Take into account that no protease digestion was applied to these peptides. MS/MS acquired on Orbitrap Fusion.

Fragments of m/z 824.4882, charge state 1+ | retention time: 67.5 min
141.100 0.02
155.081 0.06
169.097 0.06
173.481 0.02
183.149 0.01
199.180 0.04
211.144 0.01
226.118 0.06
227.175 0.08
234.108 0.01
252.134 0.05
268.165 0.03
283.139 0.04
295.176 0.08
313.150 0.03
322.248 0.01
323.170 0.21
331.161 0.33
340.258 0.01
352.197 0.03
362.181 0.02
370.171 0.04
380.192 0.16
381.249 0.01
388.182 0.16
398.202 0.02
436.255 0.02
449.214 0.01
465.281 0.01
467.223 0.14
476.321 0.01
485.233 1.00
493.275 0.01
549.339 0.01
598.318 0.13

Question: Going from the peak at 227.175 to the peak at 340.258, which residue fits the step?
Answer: For a gap of 113.083, the match is leucine or isoleucine (L/I), with residue mass 113.084.

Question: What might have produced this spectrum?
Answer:
* LLLPGPAGS (very strong, 99%)

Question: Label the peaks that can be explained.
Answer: {"y3": 234.11, "y4": 331.16, "y5": 388.18, "y6": 485.23, "y7": 598.32, "b2": 227.18, "b3": 340.26, "y4-H2O": 313.15, "y5-H2O": 370.17, "y6-H2O": 467.22, "b5-H2O": 476.32, "a2": 199.18, "PA-CO internal": 141.10, "PG internal": 155.08, "PA internal": 169.10, "LP-CO internal": 183.15, "LP internal": 211.14, "GPA internal": 226.12, "PGP internal": 252.13, "LPG internal": 268.17, "GPAG internal": 283.14, "PGPA internal": 323.17, "PGPAG internal": 380.19, "LLPG internal": 381.25}